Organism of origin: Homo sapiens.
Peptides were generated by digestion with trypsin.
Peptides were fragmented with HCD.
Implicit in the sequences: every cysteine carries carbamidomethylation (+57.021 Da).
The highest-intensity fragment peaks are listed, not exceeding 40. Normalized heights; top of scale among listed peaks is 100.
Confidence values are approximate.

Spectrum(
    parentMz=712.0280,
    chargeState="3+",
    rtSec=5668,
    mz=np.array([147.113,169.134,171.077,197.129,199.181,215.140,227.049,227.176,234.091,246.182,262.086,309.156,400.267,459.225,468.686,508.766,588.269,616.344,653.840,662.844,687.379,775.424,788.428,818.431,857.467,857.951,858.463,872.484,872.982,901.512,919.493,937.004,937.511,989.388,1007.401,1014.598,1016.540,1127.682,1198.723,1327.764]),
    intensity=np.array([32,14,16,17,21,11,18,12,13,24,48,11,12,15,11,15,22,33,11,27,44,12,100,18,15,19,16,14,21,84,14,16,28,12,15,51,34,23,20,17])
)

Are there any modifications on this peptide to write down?
No, nothing to report.

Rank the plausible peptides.
  TCESDTLEALLLTASERPK | 99%

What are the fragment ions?
mz,ion
788.428,y7
901.512,y8
1014.598,y9
262.086,b2
687.379,y6
616.344,y5
147.113,y1
937.511,y17²⁺ M+1
1127.682,y10
872.982,y16²⁺ M+1
199.181,internal LL-CO
1198.723,y11
197.129,internal TL-H2O
1327.764,y12
937.004,y17²⁺
1007.401,b9
872.484,y16²⁺
234.091,a2
400.267,y3
227.176,internal LL
989.388,b9-H2O
215.140,internal TL

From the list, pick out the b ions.
b2 and b9.

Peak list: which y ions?
y1, y3, y5, y6, y7, y8, y9, y10, y11, y12, y16 and y17.

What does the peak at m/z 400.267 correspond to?
Identity of m/z 400.267: y3 - the last 3 residues (RPK), charge 1+.

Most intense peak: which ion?
m/z 788.428: y7, the last 7 residues (TASERPK), charge 1+.